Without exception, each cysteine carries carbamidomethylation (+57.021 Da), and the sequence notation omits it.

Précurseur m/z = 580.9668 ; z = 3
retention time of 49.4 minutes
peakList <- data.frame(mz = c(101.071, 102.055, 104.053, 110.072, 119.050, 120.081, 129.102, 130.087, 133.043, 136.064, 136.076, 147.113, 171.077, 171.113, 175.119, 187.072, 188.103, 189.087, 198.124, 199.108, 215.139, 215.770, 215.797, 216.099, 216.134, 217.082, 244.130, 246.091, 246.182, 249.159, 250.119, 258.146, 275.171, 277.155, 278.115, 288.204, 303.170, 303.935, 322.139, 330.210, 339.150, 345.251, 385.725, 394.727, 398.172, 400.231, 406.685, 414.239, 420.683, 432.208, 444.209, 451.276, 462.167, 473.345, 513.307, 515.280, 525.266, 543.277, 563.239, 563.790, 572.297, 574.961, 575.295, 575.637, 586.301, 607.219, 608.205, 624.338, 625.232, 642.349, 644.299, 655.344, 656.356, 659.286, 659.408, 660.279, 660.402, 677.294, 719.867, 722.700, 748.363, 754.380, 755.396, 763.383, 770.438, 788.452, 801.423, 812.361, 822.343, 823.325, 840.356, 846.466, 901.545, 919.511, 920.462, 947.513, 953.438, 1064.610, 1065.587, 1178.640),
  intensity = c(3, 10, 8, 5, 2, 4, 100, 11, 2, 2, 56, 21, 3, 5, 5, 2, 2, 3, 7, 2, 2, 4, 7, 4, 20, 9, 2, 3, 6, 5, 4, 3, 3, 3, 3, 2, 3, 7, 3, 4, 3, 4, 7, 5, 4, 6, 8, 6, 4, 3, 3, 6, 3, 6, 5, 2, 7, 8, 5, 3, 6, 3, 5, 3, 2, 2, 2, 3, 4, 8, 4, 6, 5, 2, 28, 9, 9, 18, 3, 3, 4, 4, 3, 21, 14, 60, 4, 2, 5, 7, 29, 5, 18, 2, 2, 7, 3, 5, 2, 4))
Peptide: SKSEMNYIEGEKVVK
How sure: secure, 99%
Modified residues: none | Molecular formula: C75H125N19O26S | Precursor error: +1.3 ppm | Intensity explained: 74% | Bond coverage: 12 of 14 | Species: Mus musculus | Stretches of unproven order: S1-K2, G10-E11
Peaks accounted for: 147.113 [y1]; 246.182 [y2]; 345.251 [y3]; 473.345 [y4]; 659.408 [y6]; 330.210 [y6^2+]; 788.452 [y7]; 394.727 [y7^2+]; 901.545 [y8]; 451.276 [y8^2+]; 1064.610 [y9]; 1178.640 [y10]; 655.344 [y11^2+]; 719.867 [y12^2+]; 763.383 [y13^2+]; 216.134 [b2]; 303.170 [b3]; 432.208 [b4]; 677.294 [b6]; 339.150 [b6^2+]; 840.356 [b7]; 420.683 [b7^2+]; 953.438 [b8]; 748.363 [b13^2+]; 129.102 [y1-H2O]; 130.087 [y1-NH3]; 770.438 [y7-H2O]; 385.725 [y7-H2O^2+]; 754.380 [y13-H2O^2+]; 198.124 [b2-H2O]; 199.108 [b2-NH3]; 659.286 [b6-H2O]; 822.343 [b7-H2O]; 823.325 [b7-NH3]; 275.171 [a3]; 812.361 [a7]; 574.961 [p-H2O^3+]; 575.295 [p-NH3^3+]; 187.072 [int(EG)]; 189.087 [int(SE-CO)]; 217.082 [int(SE)]; 246.091 [int(MN)]; 249.159 [int(YI-CO)]; 250.119 [int(NY-CO)]; 258.146 [int(EK)]; 277.155 [int(YI)]; 278.115 [int(NY)]; 444.209 [int(EGEK)]; 462.167 [int(SEMN)]; 102.055 [immonium E]; 104.053 [immonium M]; 136.076 [immonium Y]

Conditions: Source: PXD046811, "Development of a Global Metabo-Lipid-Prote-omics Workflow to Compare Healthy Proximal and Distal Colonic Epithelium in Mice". Source species: Mus musculus. Recorded for this sample: genotype: wild type; health: healthy. Proteolysis: trypsin. Mass spectrometer: Q Exactive HF-X. Fragmentation method: HCD.